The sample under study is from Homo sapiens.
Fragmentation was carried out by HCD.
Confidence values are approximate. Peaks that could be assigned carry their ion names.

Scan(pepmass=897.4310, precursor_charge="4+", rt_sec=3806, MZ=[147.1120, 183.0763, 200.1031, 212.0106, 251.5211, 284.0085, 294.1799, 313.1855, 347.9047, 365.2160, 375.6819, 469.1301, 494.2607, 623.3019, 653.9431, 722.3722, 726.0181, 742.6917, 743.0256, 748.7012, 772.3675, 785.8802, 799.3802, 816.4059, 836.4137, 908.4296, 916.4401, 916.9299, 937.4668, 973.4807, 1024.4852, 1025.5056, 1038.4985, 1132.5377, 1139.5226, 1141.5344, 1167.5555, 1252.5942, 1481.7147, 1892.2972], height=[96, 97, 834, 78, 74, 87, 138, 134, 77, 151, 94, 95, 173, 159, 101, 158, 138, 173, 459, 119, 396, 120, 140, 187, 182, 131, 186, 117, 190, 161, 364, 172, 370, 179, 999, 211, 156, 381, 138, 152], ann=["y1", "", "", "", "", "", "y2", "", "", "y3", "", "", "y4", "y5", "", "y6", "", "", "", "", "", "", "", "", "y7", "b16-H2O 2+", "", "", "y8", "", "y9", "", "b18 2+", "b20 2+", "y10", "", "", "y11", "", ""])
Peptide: [+42.0106]-PTDEARAFAEKNNLSFIETSALDSTNVEEAFK
Est. probability: 0.85
Lower-ranked matches: none close
Monoisotopic mass: 3585.7111 Da
Intensity explained: 44%
Backbone bonds with an ion: 13 of 31
Source protein: Ras-related protein Rab-11B (RAB11B, Q15907)
Organism: Homo sapiens
Measured neutral mass: 3585.695 Da